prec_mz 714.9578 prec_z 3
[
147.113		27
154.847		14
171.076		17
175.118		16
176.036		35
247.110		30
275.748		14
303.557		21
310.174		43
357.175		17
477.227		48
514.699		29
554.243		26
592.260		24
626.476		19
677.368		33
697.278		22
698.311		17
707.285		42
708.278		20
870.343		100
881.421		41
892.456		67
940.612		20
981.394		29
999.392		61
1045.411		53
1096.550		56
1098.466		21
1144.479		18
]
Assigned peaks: {"147.113": "y1", "477.227": "y4", "592.260": "y5", "707.285": "y6", "870.343": "y7", "999.392": "y8", "1098.466": "y9", "176.036": "b1", "697.278": "b6", "1045.411": "b9", "1144.479": "b10", "981.394": "y8-18", "514.699": "b9-17^2+", "247.110": "a2"}
Possible peptides:
#1 [Formyl]-M[Oxidation]VNNGHSFNVEYDDSQDK - 50%
#2 none of these - 50%
Measured neutral mass: 2141.852 Da

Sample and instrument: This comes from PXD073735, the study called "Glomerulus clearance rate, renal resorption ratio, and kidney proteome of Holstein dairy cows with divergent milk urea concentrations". Species of origin: Bos taurus. Recorded for this sample: strain: German Holstein; material: kidney cortex and medulla; medium: total mixed ration, 15% crude protein. Proteins were digested with trypsin. Instrument of acquisition: Q Exactive HF.